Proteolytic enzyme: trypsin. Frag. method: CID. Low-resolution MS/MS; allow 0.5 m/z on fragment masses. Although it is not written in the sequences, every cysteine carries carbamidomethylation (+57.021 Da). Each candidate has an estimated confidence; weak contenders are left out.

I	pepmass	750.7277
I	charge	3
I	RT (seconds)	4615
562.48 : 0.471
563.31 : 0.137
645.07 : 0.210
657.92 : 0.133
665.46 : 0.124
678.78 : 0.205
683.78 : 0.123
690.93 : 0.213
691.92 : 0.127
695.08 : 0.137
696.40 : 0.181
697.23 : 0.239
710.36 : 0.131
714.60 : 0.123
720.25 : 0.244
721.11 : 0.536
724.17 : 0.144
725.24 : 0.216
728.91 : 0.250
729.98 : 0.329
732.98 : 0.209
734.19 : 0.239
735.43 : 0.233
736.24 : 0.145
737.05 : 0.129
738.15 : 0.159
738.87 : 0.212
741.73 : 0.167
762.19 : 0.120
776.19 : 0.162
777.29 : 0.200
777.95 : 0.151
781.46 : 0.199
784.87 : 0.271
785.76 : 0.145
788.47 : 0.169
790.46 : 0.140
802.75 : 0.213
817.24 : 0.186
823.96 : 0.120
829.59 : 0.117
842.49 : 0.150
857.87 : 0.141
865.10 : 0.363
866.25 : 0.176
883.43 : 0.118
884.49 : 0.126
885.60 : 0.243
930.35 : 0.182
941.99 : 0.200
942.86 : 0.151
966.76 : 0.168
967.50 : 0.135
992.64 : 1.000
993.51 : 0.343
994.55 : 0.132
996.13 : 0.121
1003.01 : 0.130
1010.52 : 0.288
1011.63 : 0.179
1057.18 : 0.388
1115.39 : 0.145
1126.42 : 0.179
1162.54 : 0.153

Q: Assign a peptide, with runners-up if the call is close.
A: HETLSEDRIQFLVYQMLK
Estimated confidence: confident

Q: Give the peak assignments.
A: 992.64 (y16^2), 1057.18 (y17^2), 784.87 (b13^2), 720.25 (y11^2), 885.60 (y14^2), 697.23 (b6), 678.78 (b11^2), 941.99 (y15^2), 781.46 (y6), 996.13 (b16^2)

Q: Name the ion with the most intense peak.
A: That peak, m/z 992.64, is y16^2: the last 16 residues (TLSEDRIQFLVYQMLK), charge 2+.

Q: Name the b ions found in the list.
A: b6, b11, b13 and b16.